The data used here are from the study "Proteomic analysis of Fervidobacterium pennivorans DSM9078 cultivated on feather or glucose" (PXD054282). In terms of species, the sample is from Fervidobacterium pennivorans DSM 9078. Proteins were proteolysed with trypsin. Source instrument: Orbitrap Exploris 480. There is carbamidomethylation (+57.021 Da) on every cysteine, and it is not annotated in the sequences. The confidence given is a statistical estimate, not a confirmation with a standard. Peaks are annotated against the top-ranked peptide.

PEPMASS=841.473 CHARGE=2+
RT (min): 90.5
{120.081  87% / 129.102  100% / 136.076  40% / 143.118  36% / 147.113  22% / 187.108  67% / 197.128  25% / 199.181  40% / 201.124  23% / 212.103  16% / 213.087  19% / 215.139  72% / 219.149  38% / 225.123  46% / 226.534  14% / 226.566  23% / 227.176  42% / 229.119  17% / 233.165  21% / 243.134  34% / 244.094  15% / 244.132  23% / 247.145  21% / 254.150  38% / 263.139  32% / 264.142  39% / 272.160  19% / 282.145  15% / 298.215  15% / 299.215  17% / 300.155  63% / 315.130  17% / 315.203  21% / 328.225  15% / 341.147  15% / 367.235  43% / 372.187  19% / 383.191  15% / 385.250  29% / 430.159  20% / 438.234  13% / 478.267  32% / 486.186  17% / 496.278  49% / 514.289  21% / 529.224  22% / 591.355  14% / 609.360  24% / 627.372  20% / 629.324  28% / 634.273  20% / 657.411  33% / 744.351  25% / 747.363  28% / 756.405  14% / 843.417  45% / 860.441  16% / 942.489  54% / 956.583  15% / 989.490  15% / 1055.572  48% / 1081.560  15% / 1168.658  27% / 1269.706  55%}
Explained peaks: y2 187.108, y3 315.203, y6 629.324, y7 744.351, y8 843.417, y9 942.489, y10 1055.572, y11 1168.658, y12 1269.706, b2 243.134, b3 300.155, b5 514.289, b6 627.372, b2-18 225.123, b3-18 282.145, b5-18 496.278, b6-18 609.360, a2 215.139, a3 272.160, internal DAQ 315.130, internal ITL 328.225, internal QDK 372.187, internal DAQD 430.159
Candidate sequences:
  ELGITLLVVDAQDKPA [firm, 99%]
Modified residues: none
Formula: C75H128N18O25
Matched intensity: 42%
Cleavages seen: 11 of 15
Protein's organism: Fervidobacterium pennivorans
Specificity: one end was not made by the enzyme
Order taken from the database: E1-L2, A11-D13, P15-A16